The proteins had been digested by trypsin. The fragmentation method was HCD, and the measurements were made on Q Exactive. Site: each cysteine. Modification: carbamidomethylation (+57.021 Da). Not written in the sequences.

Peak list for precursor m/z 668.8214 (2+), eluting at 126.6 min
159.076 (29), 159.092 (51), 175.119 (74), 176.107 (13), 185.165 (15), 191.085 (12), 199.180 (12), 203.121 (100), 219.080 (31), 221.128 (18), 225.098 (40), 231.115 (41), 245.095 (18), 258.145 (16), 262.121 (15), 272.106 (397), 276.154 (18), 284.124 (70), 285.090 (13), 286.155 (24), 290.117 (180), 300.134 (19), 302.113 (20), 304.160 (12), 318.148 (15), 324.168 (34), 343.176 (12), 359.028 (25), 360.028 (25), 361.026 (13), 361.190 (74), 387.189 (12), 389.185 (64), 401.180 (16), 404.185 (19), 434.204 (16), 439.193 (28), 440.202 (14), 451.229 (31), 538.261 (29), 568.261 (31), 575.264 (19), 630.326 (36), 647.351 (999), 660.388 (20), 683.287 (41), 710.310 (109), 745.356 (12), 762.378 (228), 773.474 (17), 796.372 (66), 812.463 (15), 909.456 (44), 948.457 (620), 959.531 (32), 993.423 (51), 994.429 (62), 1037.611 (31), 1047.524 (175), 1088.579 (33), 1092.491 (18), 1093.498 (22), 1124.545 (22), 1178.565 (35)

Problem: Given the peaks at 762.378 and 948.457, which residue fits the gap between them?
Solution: A residue mass of 186.079, that of tryptophan (W), matches the observed gap of 186.079.

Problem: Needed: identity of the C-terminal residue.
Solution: Arginine (R)

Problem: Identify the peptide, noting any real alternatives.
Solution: ASMVWDPVFER
Estimated probability: 99%
Next best: none

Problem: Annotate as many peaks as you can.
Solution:
b2 159.076
immonium W 159.092
y1 175.119
internal-SM-CO 191.085
internal-MV-CO 203.121
internal-SM 219.080
internal-MV 231.115
a3 262.121
b3-H2O 272.106
internal-VW 286.155
b3 290.117
internal-WD 302.113
y2 304.160
internal-SMV 318.148
a4 361.190
b4 389.185
internal-VWD 401.180
y3-NH3 434.204
y3 451.229
b5 575.264
y5-NH3 630.326
y5 647.351
y6-NH3 745.356
y6 762.378
y7 948.457
y8 1047.524
y9 1178.565
Further peaks fit a co-eluting peptide: SHVDVGDPADVILDYEEK, 3+, precursor 667.65. Ions: b2 225.098, y2 276.154, b3 324.168, b4 439.193, b5 538.261, y4 568.261, y5 683.287, b7 710.310, y6 796.372, y7 909.456, b10 993.423, b11 1092.491